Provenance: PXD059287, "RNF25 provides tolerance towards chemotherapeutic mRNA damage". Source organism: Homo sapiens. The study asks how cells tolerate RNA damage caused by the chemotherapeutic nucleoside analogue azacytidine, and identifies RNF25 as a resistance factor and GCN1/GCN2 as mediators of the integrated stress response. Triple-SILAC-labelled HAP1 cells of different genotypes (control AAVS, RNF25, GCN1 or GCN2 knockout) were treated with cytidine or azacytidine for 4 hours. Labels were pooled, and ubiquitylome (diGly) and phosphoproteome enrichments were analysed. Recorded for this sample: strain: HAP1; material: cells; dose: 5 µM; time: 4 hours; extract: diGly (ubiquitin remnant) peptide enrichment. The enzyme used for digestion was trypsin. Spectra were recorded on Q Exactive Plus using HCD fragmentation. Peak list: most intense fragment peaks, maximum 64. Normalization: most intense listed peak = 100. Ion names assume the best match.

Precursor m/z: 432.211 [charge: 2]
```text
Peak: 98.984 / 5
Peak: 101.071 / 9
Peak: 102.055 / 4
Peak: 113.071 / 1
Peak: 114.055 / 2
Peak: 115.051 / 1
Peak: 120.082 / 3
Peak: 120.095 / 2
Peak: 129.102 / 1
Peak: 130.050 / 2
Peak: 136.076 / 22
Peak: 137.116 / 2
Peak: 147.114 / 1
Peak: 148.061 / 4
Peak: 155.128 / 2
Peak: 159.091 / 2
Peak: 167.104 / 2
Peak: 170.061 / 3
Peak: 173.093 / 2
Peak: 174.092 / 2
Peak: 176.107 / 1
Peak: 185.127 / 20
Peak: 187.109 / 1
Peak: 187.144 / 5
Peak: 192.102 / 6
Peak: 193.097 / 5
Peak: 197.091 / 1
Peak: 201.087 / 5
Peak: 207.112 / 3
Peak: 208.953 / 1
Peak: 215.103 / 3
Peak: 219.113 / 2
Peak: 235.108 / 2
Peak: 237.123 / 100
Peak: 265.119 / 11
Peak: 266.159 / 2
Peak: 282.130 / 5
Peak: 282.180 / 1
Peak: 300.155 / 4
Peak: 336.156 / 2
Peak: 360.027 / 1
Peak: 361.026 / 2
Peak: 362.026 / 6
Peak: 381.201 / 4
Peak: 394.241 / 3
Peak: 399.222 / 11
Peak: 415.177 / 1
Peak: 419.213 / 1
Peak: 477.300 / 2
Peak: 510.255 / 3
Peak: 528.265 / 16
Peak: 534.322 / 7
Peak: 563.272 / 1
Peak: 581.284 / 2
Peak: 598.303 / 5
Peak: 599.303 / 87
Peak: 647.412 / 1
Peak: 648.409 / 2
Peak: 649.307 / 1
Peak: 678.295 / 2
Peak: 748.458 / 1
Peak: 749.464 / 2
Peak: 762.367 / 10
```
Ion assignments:
185.13	y(1) +R[Label:13C(6)15N(4)]
300.16	y(2) +D
399.22	y(3) +V
528.27	y(4) +E
599.30	y(5) +A
762.37	y(6) +Y
265.12	b(2) +TY
336.16	b(3) +A
510.26	y(4)-H2O
237.12	a(2)
173.09	AE-CO internal
187.11	VD-CO internal
201.09	AE internal
207.11	YA-CO internal
215.10	VD internal
235.11	YA internal
102.06	immonium E
136.08	immonium Y
Hits: {"TYAEVDR[Label:13C(6)15N(4)]": 0.99}
Intensity explained: 72%; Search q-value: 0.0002; Protein match: Formin-binding protein 1 (FNBP1, Q96RU3); Location: 233-239; Neutral mass: 862.407 Da; Residues the ladder does not order: none